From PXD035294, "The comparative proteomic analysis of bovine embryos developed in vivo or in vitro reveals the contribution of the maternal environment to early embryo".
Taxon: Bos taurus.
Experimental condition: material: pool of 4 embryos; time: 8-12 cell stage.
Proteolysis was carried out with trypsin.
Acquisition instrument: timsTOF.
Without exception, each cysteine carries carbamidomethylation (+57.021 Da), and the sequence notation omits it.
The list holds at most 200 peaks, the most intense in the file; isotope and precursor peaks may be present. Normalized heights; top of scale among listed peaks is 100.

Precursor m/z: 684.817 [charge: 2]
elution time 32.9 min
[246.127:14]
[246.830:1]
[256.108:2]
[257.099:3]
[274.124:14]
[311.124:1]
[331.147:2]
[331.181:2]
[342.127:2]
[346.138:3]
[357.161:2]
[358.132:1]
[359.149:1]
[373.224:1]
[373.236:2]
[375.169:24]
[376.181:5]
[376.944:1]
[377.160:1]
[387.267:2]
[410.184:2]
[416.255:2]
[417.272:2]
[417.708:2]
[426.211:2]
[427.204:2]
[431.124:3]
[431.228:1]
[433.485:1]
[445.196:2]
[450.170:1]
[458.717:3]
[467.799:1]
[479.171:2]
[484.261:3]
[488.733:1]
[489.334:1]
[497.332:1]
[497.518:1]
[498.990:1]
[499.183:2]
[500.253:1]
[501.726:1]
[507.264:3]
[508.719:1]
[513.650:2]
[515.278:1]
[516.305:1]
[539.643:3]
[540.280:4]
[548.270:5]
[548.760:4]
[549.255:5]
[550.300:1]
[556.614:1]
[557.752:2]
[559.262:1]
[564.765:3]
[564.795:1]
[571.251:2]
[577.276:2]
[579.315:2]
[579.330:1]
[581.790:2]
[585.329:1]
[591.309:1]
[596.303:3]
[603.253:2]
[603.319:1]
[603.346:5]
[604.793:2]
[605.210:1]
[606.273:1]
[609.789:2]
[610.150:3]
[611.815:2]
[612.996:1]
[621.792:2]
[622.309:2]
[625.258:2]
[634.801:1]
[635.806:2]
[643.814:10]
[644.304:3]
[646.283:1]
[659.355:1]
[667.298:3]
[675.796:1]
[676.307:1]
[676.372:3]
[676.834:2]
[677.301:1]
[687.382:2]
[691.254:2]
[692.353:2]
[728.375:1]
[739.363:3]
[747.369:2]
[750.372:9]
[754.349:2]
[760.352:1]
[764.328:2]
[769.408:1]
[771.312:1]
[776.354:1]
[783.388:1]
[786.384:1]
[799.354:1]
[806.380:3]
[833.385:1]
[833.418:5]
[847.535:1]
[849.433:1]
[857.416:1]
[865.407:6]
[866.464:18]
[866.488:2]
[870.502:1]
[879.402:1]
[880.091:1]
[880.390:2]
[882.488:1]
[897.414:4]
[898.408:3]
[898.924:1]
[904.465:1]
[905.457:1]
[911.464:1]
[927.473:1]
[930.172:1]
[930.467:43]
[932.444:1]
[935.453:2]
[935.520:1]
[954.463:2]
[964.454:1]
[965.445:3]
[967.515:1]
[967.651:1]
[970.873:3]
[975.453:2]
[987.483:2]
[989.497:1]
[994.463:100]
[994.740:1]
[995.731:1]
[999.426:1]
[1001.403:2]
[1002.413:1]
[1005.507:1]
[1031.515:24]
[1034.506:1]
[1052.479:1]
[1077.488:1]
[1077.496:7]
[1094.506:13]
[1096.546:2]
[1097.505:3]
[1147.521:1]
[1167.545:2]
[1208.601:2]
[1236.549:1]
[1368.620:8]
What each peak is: 387.267 is y3+ +VIR, 516.305 is y4+ +E, 603.346 is y5+ +S, 750.372 is y6+ +M[Oxidation], 897.414 is y7+ +M[Oxidation], 994.463 is y8+ +P, 548.270 is y9++ +T, 1208.601 is y10+ +L, 604.793 is y10++, 274.124 is b2+ +CL, 375.169 is b3+ +T, 585.329 is y5-H2O+, 833.418 is y7-CH4SO+, 879.402 is y7-H2O+, 880.390 is y7-NH3+, 930.467 is y8-CH4SO+, 488.733 is y8-H2O++, 1031.515 is y9-CH4SO+, 1077.496 is y9-H2O+, 256.108 is b2-H2O+, 357.161 is b3-H2O+, 246.127 is a2+, 676.307 is precursor-NH3++, 1368.620 is precursor+
Peptide matches:
#1 CLTPM[Oxidation]M[Oxidation]SEVIR (99%)
PTMs: oxidation on M5 and oxidation on M6
Theoretical neutral mass: 1367.6247 Da
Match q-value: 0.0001
Residues the ladder does not order: V9-R11